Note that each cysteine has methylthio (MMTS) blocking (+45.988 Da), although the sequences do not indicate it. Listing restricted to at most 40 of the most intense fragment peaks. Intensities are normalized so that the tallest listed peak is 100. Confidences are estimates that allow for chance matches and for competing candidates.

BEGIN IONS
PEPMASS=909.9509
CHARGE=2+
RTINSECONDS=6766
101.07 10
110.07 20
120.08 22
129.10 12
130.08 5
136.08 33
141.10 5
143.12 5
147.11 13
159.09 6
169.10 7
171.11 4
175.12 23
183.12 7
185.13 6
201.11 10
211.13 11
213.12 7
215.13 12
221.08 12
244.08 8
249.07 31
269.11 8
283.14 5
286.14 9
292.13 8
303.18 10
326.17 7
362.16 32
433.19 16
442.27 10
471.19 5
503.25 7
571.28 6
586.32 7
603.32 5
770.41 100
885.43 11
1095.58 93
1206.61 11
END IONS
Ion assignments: y7+ = 770.41; y10+ = 1095.58; immonium Y = 136.08; b3+ = 362.16; b2+ = 249.07; y1+ = 175.12; b4+ = 433.19; a2+ = 221.08; y11-NH3+ = 1206.61; y2+ = 303.18; immonium Q = 101.07; internal YQ = 292.13; internal PA = 169.10; y4+ = 503.25; internal PLD = 326.17; internal LA = 185.13; y11-H2O++ = 603.32; internal AV-CO = 143.12; internal PA-CO = 141.10; internal AV = 171.11
Interpretation: CVLAYQPLDPAVAEQR - near certain, 99%
Molecular formula: C79H127N21O24S2 | Error: +3.7 ppm | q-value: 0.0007 | Order not fixed by the main ion series: C1-V2, Y5-Q6, P7-D9, P10-V12, A13-E14

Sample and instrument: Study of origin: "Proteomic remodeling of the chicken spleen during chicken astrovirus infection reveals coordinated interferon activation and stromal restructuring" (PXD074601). The sample was sourced from Gallus gallus. The study asks how chicken astrovirus infection, linked to white chick syndrome, changes the spleen proteome. Twenty-one-day-old specific-pathogen-free White Leghorn chickens were orally infected with the virus or given PBS, and spleens taken 4 days later were compared by label-free quantitative proteomics and integrated with earlier RNA-seq data. Cleavage enzyme: trypsin. Measured on Q Exactive.